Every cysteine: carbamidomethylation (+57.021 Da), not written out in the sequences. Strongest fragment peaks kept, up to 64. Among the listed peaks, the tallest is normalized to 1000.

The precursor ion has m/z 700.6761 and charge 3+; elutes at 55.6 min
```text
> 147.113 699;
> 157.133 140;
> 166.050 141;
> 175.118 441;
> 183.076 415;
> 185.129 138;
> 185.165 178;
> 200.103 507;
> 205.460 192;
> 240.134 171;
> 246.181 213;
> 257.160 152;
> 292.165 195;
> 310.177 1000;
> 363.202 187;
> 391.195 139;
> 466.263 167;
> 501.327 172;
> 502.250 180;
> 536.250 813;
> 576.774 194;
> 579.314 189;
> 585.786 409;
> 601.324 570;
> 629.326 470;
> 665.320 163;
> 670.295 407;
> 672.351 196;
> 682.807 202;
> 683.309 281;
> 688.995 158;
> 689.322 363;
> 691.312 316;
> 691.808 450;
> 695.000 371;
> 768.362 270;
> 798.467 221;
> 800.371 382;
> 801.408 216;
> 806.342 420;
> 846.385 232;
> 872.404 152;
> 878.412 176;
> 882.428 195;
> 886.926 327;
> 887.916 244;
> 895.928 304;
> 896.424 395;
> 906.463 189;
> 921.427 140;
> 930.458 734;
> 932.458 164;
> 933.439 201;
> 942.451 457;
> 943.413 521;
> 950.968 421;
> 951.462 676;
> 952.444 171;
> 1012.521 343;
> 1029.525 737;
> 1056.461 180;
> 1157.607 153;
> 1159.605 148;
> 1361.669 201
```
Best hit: AQQNNVEHKVETFSGVYK with a sodium ion in place of a proton (+21.982 Da); the site is not settled, fairly high
Source protein: Small ribosomal subunit protein eS7 (RPS7, P62081)
Position in protein: 161-178
Species: Homo sapiens
Interpreted peaks:
```text
> 147.113 699 = y1;
> 157.133 140 = unknown;
> 166.050 141 = unknown;
> 175.118 441 = unknown;
> 183.076 415 = b2-NH3;
> 185.129 138 = unknown;
> 185.165 178 = unknown;
> 200.103 507 = b2;
> 205.460 192 = unknown;
> 240.134 171 = unknown;
> 246.181 213 = unknown;
> 257.160 152 = unknown;
> 292.165 195 = y2-H2O;
> 310.177 1000 = y2;
> 363.202 187 = unknown;
> 391.195 139 = FSGV internal;
> 466.263 167 = y4;
> 501.327 172 = unknown;
> 502.250 180 = unknown;
> 536.250 813 = b9++;
> 576.774 194 = b10-H2O++;
> 579.314 189 = y10++;
> 585.786 409 = b10++;
> 601.324 570 = unknown;
> 629.326 470 = unknown;
> 665.320 163 = unknown;
> 670.295 407 = unknown;
> 672.351 196 = unknown;
> 682.807 202 = unknown;
> 683.309 281 = unknown;
> 688.995 158 = unknown;
> 689.322 363 = unknown;
> 691.312 316 = unknown;
> 691.808 450 = unknown;
> 695.000 371 = parent-NH3+++;
> 768.362 270 = unknown;
> 798.467 221 = unknown;
> 800.371 382 = unknown;
> 801.408 216 = y7;
> 806.342 420 = b7;
> 846.385 232 = b15++;
> 872.404 152 = unknown;
> 878.412 176 = y15-NH3++;
> 882.428 195 = unknown;
> 886.926 327 = y15++;
> 887.916 244 = unknown;
> 895.928 304 = b16++;
> 896.424 395 = b16++ isotope;
> 906.463 189 = unknown;
> 921.427 140 = unknown;
> 930.458 734 = y8;
> 932.458 164 = unknown;
> 933.439 201 = unknown;
> 942.451 457 = y16-NH3++;
> 943.413 521 = b8;
> 950.968 421 = y16++;
> 951.462 676 = y16++ isotope;
> 952.444 171 = unknown;
> 1012.521 343 = unknown;
> 1029.525 737 = y9;
> 1056.461 180 = unknown;
> 1157.607 153 = y10;
> 1159.605 148 = unknown;
> 1361.669 201 = unknown
```

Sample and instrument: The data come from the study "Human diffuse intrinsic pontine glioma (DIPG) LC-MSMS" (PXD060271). The sample under study is from Homo sapiens. Digest: trypsin. Fragment spectra were generated by HCD and measured on Q Exactive HF.